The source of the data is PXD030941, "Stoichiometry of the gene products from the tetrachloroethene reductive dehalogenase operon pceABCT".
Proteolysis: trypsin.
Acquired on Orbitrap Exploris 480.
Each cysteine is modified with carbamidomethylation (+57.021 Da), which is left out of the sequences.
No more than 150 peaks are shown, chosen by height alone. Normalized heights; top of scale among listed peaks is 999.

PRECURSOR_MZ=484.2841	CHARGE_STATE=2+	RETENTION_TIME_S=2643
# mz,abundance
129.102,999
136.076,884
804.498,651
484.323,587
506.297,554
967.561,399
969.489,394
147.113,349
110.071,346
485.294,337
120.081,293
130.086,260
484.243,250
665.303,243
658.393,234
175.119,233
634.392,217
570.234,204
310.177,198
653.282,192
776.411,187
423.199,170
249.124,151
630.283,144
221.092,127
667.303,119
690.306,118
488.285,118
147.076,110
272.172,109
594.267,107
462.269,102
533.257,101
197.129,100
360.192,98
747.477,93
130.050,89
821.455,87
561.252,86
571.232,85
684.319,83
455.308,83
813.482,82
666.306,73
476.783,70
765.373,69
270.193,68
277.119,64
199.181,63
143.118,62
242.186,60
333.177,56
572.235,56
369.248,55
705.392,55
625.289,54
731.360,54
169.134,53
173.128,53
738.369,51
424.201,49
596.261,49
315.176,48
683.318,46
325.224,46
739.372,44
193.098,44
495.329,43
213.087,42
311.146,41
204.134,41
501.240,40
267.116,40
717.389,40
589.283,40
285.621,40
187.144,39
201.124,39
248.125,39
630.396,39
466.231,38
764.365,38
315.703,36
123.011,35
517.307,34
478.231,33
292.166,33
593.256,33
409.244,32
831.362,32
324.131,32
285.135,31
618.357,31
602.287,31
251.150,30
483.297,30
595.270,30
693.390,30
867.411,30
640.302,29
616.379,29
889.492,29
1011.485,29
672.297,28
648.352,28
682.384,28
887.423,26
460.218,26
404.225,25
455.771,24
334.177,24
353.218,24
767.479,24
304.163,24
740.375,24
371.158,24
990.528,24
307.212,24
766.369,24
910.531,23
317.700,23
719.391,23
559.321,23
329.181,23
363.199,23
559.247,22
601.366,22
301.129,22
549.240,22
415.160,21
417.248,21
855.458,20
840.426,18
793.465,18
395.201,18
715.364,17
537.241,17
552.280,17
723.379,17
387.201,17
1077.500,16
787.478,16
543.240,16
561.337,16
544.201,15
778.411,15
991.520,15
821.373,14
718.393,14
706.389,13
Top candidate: YGLKPVYK 0.99
Formula: C48H74N10O11
Calculated mass: 966.5539 Da
Precursor error: -0.2 ppm
Measured neutral mass: 966.554 Da
Peak assignments:
  147.113 y1
  310.177 y2
  409.244 y3
  506.297 y4
  634.392 y5
  317.700 y5++
  747.477 y6
  804.498 y7
  221.092 b2
  334.177 b3
  462.269 b4
  559.321 b5
  658.393 b6
  821.455 b7
  129.102 y1-H2O
  130.086 y1-NH3
  292.166 y2-H2O
  488.285 y4-H2O
  787.478 y7-NH3
  193.098 a2
  630.396 a6
  793.465 a7
  967.561 precursor
  325.224 internal KPV
  360.192 internal PVY
  136.076 Y immonium
Apparently also in the isolation window: HADVM(ox)IVAGTCTR, 3+, precursor 482.90. Ions: y1 175.119, b3 324.131, b4 423.199, y4 537.241, b5 570.234, y5 594.267, y6 665.303, b6 683.318